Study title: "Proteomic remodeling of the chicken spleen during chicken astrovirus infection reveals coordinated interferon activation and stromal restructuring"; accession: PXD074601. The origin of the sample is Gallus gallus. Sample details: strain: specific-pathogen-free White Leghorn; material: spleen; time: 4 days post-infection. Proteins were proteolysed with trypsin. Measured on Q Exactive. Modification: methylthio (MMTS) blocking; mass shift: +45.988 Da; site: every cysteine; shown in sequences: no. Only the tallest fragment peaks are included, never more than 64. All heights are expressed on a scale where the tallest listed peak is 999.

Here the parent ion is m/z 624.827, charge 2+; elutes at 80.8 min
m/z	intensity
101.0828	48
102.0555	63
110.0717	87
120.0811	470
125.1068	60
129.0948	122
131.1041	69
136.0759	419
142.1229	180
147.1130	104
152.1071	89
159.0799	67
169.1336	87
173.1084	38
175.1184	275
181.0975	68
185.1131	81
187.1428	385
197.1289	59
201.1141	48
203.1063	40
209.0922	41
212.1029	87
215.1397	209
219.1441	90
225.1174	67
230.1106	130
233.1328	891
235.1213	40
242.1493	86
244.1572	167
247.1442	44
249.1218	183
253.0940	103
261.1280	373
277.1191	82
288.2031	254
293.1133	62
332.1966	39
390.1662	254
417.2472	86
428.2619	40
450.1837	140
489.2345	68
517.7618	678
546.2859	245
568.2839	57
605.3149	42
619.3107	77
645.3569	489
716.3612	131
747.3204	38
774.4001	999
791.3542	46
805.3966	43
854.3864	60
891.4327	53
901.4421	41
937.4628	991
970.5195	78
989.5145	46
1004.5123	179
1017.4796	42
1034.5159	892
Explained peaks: 175.1184 is y1; 288.2031 is y2; 417.2472 is y3; 546.2859 is y4; 645.3569 is y5; 774.4001 is y6; 937.4628 is y7; 1034.5159 is y8; 517.7618 is y8²⁺; 568.2839 is y9²⁺; 215.1397 is b2; 1017.4796 is y8-NH3; 197.1289 is b2-H2O; 187.1428 is a2; 293.1133 is internal YE; 390.1662 is internal PYE; 489.2345 is internal PYEV; 747.3204 is internal PYEVEE; 102.0555 is immonium E; 136.0759 is immonium Y
Top hit: LTPYEVEELR 99%
PTMs: none | Elemental formula: C56H89N13O19 | Explained intensity: 56% | Bond coverage: 9 of 9 | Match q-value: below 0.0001 | Protein: RNA helicase (DDX17, A0A1D5PD32) | Position in protein: 63-72 | Protein's organism: Gallus gallus | Measured neutral mass: 1247.639 Da